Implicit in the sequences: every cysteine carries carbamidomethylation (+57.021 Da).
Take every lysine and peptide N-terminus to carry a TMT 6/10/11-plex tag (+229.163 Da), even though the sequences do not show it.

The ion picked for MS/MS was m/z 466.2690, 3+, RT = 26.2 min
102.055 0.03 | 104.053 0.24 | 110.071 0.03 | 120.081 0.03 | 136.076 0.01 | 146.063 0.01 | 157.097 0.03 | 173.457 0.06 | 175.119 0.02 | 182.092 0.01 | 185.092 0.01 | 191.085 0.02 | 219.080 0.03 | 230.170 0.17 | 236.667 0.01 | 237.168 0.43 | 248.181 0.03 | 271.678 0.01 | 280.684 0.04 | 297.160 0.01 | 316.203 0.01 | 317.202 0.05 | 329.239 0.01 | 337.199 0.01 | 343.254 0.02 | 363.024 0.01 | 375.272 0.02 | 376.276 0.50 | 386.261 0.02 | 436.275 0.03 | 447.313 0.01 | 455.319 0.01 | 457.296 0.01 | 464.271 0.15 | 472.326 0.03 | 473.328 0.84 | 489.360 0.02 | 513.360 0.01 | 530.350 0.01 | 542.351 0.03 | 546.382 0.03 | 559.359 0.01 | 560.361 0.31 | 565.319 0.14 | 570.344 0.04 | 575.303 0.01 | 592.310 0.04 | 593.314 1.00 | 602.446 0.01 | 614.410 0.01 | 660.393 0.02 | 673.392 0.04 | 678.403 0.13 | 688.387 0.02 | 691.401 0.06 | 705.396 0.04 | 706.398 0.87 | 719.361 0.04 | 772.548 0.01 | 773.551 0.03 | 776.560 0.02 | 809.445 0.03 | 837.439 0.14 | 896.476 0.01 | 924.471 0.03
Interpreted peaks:
* 102.055 = Imm-E
* 104.053 = Imm-M
* 120.081 = Imm-F
* 157.097 = internal SP-CO
* 185.092 = internal SP
* 191.085 = internal MS-CO
* 219.080 = internal MS
* 230.170 = tag ion
* 237.168 = y2++
* 271.678 = y3-H2O++
* 280.684 = y3++
* 317.202 = b1+
* 337.199 = y4-H2O++
* 376.276 = y1+
* 436.275 = a2+
* 455.319 = y2-H2O+
* 464.271 = b2+
* 473.328 = y2+
* 542.351 = y3-H2O+
* 560.361 = y3+
* 565.319 = a3+
* 575.303 = b3-H2O+
* 593.314 = b3+
* 673.392 = y4-H2O+
* 678.403 = a4+
* 688.387 = b4-H2O+
* 691.401 = y4+
* 706.398 = b4+
* 809.445 = a5+
* 837.439 = b5+
* 896.476 = a6+
* 924.471 = b6+
Leading candidate: SFELMSPK (0.99)
Modified residues: only the fixed ones | Formula: C58[13C]8H107N11[15N]2O17S | Calculated monoisotopic mass: 1395.7838 Da | Error: +1.0 ppm | Matched intensity: 88% | Cleavages seen: 7 of 7 | Protein match: Dual 3',5'-cyclic-AMP and -GMP phosphodiesterase 11A (PDE11A, Q9HCR9) | Species: Homo sapiens | Precursor neutral mass: 1395.785 Da | Residues whose order the peaks leave open: none

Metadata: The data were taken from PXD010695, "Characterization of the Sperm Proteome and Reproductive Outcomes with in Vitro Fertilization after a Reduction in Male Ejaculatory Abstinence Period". organism=Homo sapiens. The sample: material: sperm from semen; clinical group: normal. The protease here was trypsin. Mass spectrometer Orbitrap Fusion, fragmentation HCD.